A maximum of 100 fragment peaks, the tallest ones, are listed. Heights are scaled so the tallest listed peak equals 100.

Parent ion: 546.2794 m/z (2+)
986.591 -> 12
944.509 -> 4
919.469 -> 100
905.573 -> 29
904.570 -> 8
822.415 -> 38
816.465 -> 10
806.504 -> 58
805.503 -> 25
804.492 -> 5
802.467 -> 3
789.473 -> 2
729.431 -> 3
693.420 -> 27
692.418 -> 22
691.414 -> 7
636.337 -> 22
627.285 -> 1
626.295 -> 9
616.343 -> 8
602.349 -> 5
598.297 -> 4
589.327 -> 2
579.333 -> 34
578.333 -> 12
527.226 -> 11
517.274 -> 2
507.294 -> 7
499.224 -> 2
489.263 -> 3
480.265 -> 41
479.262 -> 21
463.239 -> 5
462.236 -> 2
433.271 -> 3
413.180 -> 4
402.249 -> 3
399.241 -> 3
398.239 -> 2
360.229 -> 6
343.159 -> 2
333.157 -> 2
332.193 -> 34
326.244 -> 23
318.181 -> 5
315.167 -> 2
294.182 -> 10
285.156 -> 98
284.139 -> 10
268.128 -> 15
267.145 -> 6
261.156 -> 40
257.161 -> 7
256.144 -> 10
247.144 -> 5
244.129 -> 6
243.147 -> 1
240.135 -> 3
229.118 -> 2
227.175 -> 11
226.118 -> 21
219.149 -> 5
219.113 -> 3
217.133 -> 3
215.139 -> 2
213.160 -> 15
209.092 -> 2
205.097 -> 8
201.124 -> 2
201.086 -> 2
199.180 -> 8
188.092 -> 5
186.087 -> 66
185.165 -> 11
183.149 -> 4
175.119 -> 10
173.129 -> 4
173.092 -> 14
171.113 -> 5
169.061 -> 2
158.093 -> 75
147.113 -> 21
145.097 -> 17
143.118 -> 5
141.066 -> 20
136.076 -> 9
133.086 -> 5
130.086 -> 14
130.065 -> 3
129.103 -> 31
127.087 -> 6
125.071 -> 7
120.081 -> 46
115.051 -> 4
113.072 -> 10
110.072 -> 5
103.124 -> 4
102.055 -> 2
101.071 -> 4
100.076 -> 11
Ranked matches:
1. ATPWENVFK - 0.99
Molecular formula: C52H74N12O14; Precursor mass error: -0.5 ppm; Intensity explained: 26%; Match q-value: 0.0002
Fragment assignments: 102.055 = imm E, 120.081 = imm F, 129.103 = y1-H2O, 130.086 = y1-NH3, 145.097 = a2, 147.113 = y1, 173.092 = b2, 294.182 = y2, 343.159 = internal ENV, 413.180 = internal PWE, 507.294 = y4, 527.226 = internal PWEN, 626.295 = internal PWENV, 636.337 = y5, 822.415 = y6, 919.469 = y7

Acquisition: Sampled organism(s): Trypanosoma brucei. Enzyme: trypsin. The measurements were made on Q Exactive. Fragment m/z values are singly charged equivalents where a charge could be assigned, and as recorded otherwise.